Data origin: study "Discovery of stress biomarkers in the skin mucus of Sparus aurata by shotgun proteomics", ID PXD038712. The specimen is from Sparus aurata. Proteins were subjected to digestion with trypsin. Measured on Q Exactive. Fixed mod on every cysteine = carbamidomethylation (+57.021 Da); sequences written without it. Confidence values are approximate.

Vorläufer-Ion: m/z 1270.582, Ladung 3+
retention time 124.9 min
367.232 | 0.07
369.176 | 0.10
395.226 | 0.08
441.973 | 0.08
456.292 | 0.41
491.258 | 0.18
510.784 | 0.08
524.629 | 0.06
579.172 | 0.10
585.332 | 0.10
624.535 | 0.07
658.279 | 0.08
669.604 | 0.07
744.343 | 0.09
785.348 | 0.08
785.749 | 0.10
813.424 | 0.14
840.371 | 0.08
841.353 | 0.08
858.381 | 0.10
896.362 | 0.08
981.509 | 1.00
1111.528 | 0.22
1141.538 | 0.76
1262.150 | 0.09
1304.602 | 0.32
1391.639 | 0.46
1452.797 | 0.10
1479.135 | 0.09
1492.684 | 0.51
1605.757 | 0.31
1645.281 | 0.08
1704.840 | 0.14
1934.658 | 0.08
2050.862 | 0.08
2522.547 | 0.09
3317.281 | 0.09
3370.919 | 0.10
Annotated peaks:
y(4): 456.29
y(5) +E: 585.33
y(7) +NN: 813.42
y(9) +PA: 981.51
y(9)^2+: 491.26
y(10) +C: 1141.54
y(11) +Y: 1304.60
y(12) +S: 1391.64
y(13) +T: 1492.68
y(14) +I: 1605.76
y(15) +V: 1704.84
b(7): 744.34
b(8) +N: 858.38
b(11) +PGV: 1111.53
b(4)-H2O: 395.23
b(8)-H2O: 840.37
b(8)-NH3: 841.35
Possible identities:
* ELGLSEDNPGVYNGSWGGSGEVITSYCPANNEPIAR (90%)
Modified residues: only the fixed ones | Formula: C163H245N45O59S | Theoretical neutral mass: 3808.7275 Da | Share of listed intensity explained: 74% | Backbone bonds with an ion: 13 of 35 | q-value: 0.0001